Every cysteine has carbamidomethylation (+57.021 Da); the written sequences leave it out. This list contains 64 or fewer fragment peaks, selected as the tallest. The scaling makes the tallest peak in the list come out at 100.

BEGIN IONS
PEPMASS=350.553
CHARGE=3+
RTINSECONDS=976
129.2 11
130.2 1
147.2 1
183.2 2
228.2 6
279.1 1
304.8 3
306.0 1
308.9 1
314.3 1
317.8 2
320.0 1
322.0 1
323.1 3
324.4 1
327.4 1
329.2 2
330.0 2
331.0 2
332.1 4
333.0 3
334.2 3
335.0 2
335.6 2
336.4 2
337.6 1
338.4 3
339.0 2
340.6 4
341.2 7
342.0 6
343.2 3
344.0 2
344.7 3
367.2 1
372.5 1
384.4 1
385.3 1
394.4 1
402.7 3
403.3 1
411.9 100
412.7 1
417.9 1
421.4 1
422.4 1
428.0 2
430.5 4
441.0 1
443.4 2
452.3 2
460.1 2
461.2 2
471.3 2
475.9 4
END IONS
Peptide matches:
  VKPGAHLTVK | 0.98
Modifications: none
Calculated monoisotopic mass: 1048.6393 Da
Cleavage: one end was not made by the enzyme
Peak identities:
* 129.2 = y1-H2O
* 411.9 = y8^2+
* 452.3 = b9^2+
* 475.9 = y9^2+

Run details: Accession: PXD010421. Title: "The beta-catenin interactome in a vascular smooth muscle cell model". The sample was sourced from Rattus norvegicus. The sample: strain: A10 (ATCC CRL-1476); material: aortic vascular smooth muscle cells; medium: high glucose DMEM with 10% fetal bovine serum; treatment: rabbit serum control pull-down; extract: immunoprecipitate eluate. enzyme=trypsin. The peptide ions were fragmented by CID; the mass spectrometer was LTQ Orbitrap Elite. The fragment scans are low resolution (about ±0.5 m/z).